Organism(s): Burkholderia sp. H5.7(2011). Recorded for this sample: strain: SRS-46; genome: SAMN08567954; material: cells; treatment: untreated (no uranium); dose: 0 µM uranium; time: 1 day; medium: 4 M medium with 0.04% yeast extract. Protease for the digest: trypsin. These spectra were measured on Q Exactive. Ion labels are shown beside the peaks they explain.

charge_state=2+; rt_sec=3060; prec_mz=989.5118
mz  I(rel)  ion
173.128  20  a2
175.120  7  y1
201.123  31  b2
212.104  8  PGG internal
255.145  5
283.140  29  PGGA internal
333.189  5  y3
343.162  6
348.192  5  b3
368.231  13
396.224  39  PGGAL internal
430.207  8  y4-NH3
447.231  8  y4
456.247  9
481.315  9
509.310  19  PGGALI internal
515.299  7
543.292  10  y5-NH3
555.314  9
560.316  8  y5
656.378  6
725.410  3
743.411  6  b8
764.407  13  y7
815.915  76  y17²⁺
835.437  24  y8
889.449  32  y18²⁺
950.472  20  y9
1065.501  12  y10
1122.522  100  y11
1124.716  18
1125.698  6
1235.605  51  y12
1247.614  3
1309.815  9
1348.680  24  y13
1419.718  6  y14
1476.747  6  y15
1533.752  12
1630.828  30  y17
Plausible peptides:
#1 TVFPGGALIGDDAGFLNASR 0.99
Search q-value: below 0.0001 | Neutral mass: 1977.009 Da | Order not shown by the fragments: T1-V2, P4-G5, G14-F15, A18-S19